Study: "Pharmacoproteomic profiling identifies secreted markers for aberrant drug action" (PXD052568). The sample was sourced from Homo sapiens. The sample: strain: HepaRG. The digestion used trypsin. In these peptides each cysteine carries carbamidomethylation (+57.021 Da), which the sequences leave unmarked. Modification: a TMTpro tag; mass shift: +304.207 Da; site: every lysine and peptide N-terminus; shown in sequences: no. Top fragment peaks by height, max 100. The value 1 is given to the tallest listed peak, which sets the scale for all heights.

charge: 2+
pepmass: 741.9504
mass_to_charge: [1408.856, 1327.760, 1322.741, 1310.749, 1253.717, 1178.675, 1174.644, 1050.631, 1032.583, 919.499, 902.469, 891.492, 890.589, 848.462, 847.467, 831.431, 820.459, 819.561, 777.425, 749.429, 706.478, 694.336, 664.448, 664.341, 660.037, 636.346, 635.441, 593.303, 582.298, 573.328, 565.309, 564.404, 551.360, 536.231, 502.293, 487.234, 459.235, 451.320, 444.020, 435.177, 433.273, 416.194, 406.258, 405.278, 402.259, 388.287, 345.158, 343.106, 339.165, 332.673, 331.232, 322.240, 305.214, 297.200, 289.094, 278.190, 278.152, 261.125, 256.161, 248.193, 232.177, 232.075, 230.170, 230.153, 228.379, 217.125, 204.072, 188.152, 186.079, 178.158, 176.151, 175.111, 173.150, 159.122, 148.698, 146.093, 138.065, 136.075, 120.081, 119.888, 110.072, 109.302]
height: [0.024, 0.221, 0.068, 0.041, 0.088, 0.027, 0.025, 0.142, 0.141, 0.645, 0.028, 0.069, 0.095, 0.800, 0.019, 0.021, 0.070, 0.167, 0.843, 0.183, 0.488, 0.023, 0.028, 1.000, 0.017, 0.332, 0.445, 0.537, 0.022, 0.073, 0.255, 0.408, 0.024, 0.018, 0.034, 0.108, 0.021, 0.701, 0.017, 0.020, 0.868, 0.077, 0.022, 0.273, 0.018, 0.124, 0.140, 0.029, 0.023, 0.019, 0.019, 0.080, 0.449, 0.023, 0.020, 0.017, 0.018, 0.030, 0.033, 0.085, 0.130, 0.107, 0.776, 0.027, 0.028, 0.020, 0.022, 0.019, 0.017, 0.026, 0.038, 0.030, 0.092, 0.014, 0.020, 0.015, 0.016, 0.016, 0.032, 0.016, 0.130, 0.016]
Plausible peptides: {"QCALAALK": "99%"}
Elemental formula: C53[13C]14H117N13[15N]4O17S
Monoisotopic mass: 1481.8885 Da
Precursor error: -1.5 ppm
Explained intensity: 74%
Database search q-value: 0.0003
Species: Homo sapiens
Precursor neutral mass: 1481.886 Da
Order not fixed by the main ion series: none
Peaks accounted for: 232.075 [CA internal], 305.214 [whole tag], 345.158 [CAL internal], 405.278 [a1], 416.194 [CALA internal], 433.273 [b1], 451.320 [y1], 564.404 [y2], 565.309 [a2], 593.303 [b2], 635.441 [y3], 636.346 [a3], 664.341 [b3], 706.478 [y4], 749.429 [a4], 777.425 [b4], 819.561 [y5], 831.431 [b5-NH3], 848.462 [b5], 902.469 [b6-NH3], 919.499 [b6], 1032.583 [b7], 1050.631 [y7]